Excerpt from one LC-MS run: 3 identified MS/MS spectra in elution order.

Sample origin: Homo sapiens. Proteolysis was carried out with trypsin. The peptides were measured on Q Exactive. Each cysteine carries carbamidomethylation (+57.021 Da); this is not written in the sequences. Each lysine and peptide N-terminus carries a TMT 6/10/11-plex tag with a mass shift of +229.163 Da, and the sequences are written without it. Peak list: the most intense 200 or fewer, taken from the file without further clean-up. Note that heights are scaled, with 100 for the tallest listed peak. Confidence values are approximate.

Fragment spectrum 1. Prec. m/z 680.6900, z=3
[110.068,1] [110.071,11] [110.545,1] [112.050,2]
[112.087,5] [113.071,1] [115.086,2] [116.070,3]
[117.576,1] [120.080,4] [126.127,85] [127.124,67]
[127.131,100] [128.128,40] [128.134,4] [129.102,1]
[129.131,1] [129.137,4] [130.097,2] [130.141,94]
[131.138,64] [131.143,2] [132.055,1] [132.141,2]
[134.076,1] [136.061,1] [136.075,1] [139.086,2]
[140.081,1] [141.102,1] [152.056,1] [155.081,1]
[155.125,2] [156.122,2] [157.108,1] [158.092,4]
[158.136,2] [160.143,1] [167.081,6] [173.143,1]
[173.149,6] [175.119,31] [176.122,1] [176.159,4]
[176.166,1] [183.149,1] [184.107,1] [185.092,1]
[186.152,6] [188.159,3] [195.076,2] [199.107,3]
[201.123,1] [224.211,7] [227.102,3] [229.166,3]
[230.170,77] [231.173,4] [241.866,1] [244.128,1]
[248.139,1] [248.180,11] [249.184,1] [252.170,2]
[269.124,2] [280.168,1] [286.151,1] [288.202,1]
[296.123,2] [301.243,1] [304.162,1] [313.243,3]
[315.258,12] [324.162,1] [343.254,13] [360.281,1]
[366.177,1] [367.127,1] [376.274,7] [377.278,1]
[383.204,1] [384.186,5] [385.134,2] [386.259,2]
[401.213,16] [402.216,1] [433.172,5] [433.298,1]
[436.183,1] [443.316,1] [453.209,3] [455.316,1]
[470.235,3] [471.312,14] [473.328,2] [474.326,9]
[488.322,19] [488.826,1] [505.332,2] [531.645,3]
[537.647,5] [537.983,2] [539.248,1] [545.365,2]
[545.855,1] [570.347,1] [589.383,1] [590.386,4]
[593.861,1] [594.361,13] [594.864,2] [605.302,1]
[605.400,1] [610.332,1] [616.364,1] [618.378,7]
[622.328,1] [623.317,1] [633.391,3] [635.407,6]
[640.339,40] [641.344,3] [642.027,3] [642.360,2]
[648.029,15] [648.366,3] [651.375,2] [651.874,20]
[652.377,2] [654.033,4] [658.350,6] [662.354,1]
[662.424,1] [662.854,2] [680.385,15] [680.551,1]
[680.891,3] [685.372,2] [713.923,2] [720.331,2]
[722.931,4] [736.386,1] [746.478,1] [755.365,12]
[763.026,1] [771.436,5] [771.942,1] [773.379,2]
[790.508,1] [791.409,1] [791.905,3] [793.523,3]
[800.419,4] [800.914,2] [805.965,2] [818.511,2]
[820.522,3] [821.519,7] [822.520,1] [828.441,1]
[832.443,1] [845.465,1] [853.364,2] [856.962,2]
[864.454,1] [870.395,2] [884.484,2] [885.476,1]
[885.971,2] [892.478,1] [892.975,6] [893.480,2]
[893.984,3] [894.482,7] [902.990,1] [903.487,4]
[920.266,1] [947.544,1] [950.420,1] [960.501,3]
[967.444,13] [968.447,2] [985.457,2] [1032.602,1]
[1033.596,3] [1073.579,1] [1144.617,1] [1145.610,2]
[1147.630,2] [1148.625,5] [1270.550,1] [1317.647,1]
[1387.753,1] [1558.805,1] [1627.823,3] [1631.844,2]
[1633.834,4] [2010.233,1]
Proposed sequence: IQFKPDDGIS[+79.9663]PER - confident, 99%
Formula: C82[13C]8H145N20[15N]2O29P | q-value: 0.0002
Identified fragments: 112.087 [imm R-NH3]; 120.080 [imm F]; 126.127 [reporter ion]; 127.124 [reporter ion]; 127.131 [reporter ion]; 128.128 [reporter ion]; 128.134 [reporter ion]; 129.131 [reporter ion]; 129.137 [reporter ion]; 130.141 [reporter ion]; 131.138 [reporter ion]; 131.143 [reporter ion]; 132.141 [reporter ion isotope]; 157.108 [y1-H2O]; 158.092 [y1-NH3]; 175.119 [y1]; 176.122 [y1 isotope]; 199.107 [int. PE-CO]; 227.102 [int. PE]; 230.170 [whole tag]; 231.173 [whole tag isotope]; 286.151 [y2-H2O]; 304.162 [y2]; 315.258 [a1]; 343.254 [b1]; 383.204 [y3-H2O]; 384.186 [y3-NH3]; 385.134 [int. PDDG]; 401.213 [y3]; 402.216 [y3 isotope]; 443.316 [a2]; 455.316 [int. KP]; 470.235 [y4-H3PO4]; 471.312 [b2]; 488.322 [b4 2+]; 488.826 [b4 2+ isotope]; 505.332 [int. FK]; 570.347 [int. KPD]; 590.386 [a3]; 594.361 [b6 2+]; 594.864 [b6 2+ isotope]; 618.378 [b3]; 633.391 [int. QFK]; 640.339 [y6-H3PO4]; 641.344 [y6-H3PO4 isotope]; 648.029 [precursor-H3PO4 3+]; 648.366 [precursor-H3PO4 3+ isotope]; 651.874 [b7 2+]; 652.377 [b7 2+ isotope]; 662.854 [y10-H3PO4 2+]; 685.372 [int. KPDD]; 736.386 [y11-H3PO4 2+]; 755.365 [y7-H3PO4]; 771.436 [b10-H3PO4 2+]; 771.942 [b10-H3PO4 2+ isotope]; 800.419 [y12-H3PO4 2+]; 800.914 [y12-H3PO4 2+ isotope]; 870.395 [y8-H3PO4]; 884.484 [b12-H3PO4 2+]; 967.444 [y9-H3PO4]; 968.447 [y9-H3PO4 isotope]

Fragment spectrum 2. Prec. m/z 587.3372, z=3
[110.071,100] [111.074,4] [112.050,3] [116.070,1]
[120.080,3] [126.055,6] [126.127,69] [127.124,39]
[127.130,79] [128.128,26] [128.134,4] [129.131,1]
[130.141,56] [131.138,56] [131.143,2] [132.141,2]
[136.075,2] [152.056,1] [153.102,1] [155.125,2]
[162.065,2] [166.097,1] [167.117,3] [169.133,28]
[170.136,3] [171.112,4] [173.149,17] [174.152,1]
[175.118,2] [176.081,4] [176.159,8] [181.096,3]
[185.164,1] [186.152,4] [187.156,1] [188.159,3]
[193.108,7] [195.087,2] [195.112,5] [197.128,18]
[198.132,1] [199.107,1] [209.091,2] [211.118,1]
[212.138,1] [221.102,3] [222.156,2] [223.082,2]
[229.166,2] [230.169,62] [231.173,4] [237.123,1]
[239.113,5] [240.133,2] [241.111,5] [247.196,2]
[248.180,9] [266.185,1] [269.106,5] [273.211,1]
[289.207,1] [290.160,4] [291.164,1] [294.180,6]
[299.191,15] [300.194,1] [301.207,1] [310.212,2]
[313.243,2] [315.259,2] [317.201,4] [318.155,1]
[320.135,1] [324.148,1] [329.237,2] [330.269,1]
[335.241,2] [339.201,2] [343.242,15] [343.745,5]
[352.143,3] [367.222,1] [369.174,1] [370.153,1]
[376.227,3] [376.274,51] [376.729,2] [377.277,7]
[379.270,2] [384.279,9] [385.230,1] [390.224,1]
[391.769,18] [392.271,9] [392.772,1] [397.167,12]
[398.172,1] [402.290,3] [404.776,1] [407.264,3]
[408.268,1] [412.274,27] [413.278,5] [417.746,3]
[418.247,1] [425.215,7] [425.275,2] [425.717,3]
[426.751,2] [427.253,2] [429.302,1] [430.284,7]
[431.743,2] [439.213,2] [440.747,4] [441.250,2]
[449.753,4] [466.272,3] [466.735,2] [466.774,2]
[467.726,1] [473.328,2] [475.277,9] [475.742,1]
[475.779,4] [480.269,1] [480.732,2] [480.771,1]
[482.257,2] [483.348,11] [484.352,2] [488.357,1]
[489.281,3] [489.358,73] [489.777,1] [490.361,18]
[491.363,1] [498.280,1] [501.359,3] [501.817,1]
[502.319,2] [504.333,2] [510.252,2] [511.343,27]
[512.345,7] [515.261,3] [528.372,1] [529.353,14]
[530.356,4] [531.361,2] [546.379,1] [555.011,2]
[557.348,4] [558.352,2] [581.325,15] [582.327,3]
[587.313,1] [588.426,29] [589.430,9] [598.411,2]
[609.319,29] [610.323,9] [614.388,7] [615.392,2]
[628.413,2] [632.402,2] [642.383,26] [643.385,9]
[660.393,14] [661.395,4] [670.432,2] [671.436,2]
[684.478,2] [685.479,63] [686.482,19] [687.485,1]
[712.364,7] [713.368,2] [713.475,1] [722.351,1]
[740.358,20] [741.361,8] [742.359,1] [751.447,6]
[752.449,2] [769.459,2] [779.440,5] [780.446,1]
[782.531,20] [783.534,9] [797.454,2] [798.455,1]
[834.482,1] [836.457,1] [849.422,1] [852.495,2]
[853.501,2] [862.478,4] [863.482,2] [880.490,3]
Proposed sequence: S[+79.9663]LVMHTPPVLK - confident, 99%
Formula: C72[13C]8H137N16[15N]2O21PS | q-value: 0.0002
Identified fragments: 110.071 [imm H]; 111.074 [imm H isotope]; 126.127 [reporter ion]; 127.124 [reporter ion]; 127.130 [reporter ion]; 128.128 [reporter ion]; 128.134 [reporter ion]; 129.131 [reporter ion]; 130.141 [reporter ion]; 131.138 [reporter ion]; 131.143 [reporter ion]; 132.141 [reporter ion isotope]; 167.117 [int. PP-CO]; 169.133 [int. PV-CO]; 170.136 [int. PV-CO isotope]; 171.112 [int. TP-CO]; 181.096 [int. TP-H2O]; 195.112 [int. PP]; 197.128 [int. PV]; 198.132 [int. PV isotope]; 199.107 [int. TP]; 211.118 [int. HT-CO]; 221.102 [int. HT-H2O]; 230.169 [whole tag]; 231.173 [whole tag isotope]; 239.113 [int. HT]; 241.111 [int. MH-CO]; 269.106 [int. MH]; 294.180 [int. PPV]; 310.212 [int. PVL]; 343.242 [y4 2+]; 343.745 [y4 2+ isotope]; 352.143 [int. MHT-H2O]; 369.174 [a1]; 370.153 [int. MHT]; 376.274 [y1]; 377.277 [y1 isotope]; 390.224 [b5-H3PO4 2+]; 391.769 [y5 2+]; 392.271 [y5 2+ isotope]; 392.772 [y5 2+ 2nd isotope]; 397.167 [b1]; 398.172 [b1 isotope]; 407.264 [int. PPVL]; 408.268 [int. PPVL isotope]; 412.274 [b2-H3PO4]; 413.278 [b2-H3PO4 isotope]; 439.213 [b5 2+]; 440.747 [b6-H3PO4 2+]; 441.250 [b6-H3PO4 2+ isotope]; 480.732 [b6-H2O 2+]; 482.257 [a2]; 489.358 [y2]; 490.361 [y2 isotope]; 491.363 [y2 2nd isotope]; 501.817 [y7-H2O 2+]; 510.252 [b2]; 511.343 [b3-H3PO4]; 512.345 [b3-H3PO4 isotope]; 581.325 [precursor-H2O 3+]; 609.319 [b3]; 610.323 [b3 isotope]; 642.383 [b4-H3PO4]; 643.385 [b4-H3PO4 isotope]; 685.479 [y4]; 686.482 [y4 isotope]; 687.485 [y4 2nd isotope]; 712.364 [a4]; 713.368 [a4 isotope]; 722.351 [b4-H2O]; 740.358 [b4]; 741.361 [b4 isotope]; 742.359 [b4 2nd isotope]; 779.440 [b5-H3PO4]; 780.446 [b5-H3PO4 isotope]; 782.531 [y5]; 783.534 [y5 isotope]; 880.490 [b6-H3PO4]

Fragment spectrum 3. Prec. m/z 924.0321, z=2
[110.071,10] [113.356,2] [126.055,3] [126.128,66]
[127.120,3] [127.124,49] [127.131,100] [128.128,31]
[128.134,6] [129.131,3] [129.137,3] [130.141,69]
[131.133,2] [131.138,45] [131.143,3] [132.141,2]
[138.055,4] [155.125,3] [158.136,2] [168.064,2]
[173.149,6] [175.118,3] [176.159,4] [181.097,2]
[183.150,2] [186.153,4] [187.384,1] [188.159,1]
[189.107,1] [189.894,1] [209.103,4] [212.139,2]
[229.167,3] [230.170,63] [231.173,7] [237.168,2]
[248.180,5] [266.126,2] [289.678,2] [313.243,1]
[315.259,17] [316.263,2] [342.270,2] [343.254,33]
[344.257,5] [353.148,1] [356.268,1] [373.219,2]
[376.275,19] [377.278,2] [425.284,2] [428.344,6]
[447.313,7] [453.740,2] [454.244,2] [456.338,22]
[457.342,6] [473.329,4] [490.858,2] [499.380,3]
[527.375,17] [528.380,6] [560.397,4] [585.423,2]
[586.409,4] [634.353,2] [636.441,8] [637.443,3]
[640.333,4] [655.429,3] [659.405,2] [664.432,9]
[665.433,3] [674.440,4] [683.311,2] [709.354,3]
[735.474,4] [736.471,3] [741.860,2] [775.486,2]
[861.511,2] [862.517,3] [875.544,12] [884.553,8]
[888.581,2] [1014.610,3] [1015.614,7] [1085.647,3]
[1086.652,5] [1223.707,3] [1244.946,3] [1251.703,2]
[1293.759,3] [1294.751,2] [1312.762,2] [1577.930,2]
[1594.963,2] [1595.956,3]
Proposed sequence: LIAHAGS[+79.9663]LTNLAK - confident, 99%
Formula: C74[13C]8H142N19[15N]2O24P | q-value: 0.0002
Identified fragments: 110.071 [imm H]; 126.128 [reporter ion]; 127.120 [reporter ion]; 127.124 [reporter ion]; 127.131 [reporter ion]; 128.128 [reporter ion]; 128.134 [reporter ion]; 129.131 [reporter ion]; 129.137 [reporter ion]; 130.141 [reporter ion]; 131.133 [reporter ion]; 131.138 [reporter ion]; 131.143 [reporter ion]; 132.141 [reporter ion isotope]; 209.103 [int. AH]; 230.170 [whole tag]; 231.173 [whole tag isotope]; 266.126 [int. HAG]; 315.259 [a1]; 316.263 [a1 isotope]; 343.254 [b1]; 344.257 [b1 isotope]; 376.275 [y1]; 377.278 [y1 isotope]; 428.344 [a2]; 447.313 [y2]; 456.338 [b2]; 457.342 [b2 isotope]; 499.380 [a3]; 527.375 [b3]; 528.380 [b3 isotope]; 560.397 [y3]; 636.441 [a4]; 637.443 [a4 isotope]; 664.432 [b4]; 665.433 [b4 isotope]; 674.440 [y4]; 735.474 [b5]; 736.471 [b5 isotope]; 775.486 [y5]; 861.511 [b7-H3PO4]; 1014.610 [y8-H3PO4]; 1085.647 [y9-H3PO4]; 1293.759 [y11-H3PO4]